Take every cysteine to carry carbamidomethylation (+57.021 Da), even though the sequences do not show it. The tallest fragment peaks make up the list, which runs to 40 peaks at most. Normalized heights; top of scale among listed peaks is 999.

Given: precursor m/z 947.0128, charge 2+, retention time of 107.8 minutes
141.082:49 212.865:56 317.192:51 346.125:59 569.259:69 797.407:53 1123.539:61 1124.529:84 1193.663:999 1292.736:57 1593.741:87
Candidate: AAIDETVPSLVHDLVASR
Chance of being right: 0.60
Competing matches: none close
Measured neutral mass: 1892.011 Da
Explained peaks: [(1193.66, "y11"), (346.13, "internal-DET"), (1292.74, "y12"), (797.41, "b8")]

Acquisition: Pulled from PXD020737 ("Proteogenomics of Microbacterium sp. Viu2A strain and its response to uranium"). Source organism: Microbacterium sp. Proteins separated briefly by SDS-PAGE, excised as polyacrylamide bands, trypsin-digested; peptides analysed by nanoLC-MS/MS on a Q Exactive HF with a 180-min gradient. The proteins had been digested by trypsin. The spectra were recorded on Q Exactive HF.